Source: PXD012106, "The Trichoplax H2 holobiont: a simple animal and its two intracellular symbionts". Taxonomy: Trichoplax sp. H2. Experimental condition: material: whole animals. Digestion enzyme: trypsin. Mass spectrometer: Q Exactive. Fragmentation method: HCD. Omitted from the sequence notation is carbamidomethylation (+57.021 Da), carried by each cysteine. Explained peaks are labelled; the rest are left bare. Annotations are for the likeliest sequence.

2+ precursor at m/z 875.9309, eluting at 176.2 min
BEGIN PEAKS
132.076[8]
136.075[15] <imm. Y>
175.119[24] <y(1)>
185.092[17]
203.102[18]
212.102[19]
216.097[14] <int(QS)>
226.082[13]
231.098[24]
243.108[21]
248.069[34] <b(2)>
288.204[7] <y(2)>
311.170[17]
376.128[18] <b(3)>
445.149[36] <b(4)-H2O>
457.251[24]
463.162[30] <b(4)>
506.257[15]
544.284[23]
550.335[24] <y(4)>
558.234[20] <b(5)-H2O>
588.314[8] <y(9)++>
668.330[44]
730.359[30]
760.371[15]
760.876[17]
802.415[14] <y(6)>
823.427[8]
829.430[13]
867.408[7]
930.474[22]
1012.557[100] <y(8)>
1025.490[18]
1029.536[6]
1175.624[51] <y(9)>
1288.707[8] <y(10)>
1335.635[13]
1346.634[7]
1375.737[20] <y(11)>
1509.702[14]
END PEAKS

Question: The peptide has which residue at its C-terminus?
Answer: R, that is, arginine.

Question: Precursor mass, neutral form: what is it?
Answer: 1749.847 Da, found by subtracting 1.00728 from the m/z and multiplying the difference by 2.

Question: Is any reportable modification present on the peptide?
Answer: None to report.

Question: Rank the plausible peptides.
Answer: SCQSIYPLHDVYIR, 0.99
Looks chimeric with: NQYDSDVTVWSPQGR, 2+, precursor 876.40. Ions: 243.108 (b(2)); 457.251 (y(4)); 544.284 (y(5)); 730.359 (y(6)); 829.430 (y(7)); 930.474 (y(8)); 1346.634 (y(12)); 1509.702 (y(13))